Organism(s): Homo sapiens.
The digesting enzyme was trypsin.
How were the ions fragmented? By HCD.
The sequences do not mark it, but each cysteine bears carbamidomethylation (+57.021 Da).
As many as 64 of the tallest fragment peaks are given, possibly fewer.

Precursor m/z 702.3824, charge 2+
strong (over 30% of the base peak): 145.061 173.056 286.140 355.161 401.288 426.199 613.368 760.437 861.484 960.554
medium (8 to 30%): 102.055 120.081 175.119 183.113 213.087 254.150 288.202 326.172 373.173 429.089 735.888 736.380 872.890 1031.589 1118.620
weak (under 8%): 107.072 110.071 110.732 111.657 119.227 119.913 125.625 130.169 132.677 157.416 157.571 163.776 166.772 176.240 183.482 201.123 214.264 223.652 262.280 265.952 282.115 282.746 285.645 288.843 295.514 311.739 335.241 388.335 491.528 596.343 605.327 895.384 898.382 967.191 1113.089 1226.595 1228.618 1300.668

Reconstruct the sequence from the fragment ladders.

The precursor at m/z 702.3824 with charge 2+ has a neutral mass of 1402.750 Da.

y series from the C-terminal end, starting value H2O + H+ (19.018):
y1 175.119: +156.101 = R
y2 288.202: +113.083 = L/I
y3 401.288: +113.086 = L/I
y5 613.368: +212.080 = a gap that could be D + P
y6 760.437: +147.069 = F
y7 861.484: +101.047 = T
y8 960.554: +99.070 = V
y9 1031.589: +71.035 = A
y10 1118.620: +87.031 = S
From the final y ion to the full peptide (MH+): 285.14 = a gap that could be E + R, or V + W

b series, N-terminal end first, starting from the mass of a proton (1.007):
b? 173.056: +172.049 = a gap that could be D + G
b? 286.140: +113.084 = L/I
b? 373.173: +87.033 = S

Combined: (172.049 Da)LSAVTF(212.080 Da)LLR. These steps give only the mass of each gap. L = Leu or Ile.

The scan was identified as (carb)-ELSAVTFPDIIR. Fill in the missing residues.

172.049 = (carb)-E (calculated 172.048)
212.080 = PD (calculated 212.080)
Peptide mass: 1402.746 Da (calculated).

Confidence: very high, 99%
Ion assignments:
- imm(E), 102.055
- imm(F), 120.081
- a1, 145.061
- b1, 173.056
- y1, 175.119
- internal-LS-18, 183.113
- internal-LS, 201.123
- internal-PD, 213.087
- b2, 286.140
- y2, 288.202
- internal-PDI, 326.172
- b3-18, 355.161
- b3, 373.173
- y3, 401.288
- b4-18, 426.199
- y5-17, 596.343
- y5, 613.368
- y6, 760.437
- y7, 861.484
- y8, 960.554
- y9, 1031.589
- y10, 1118.620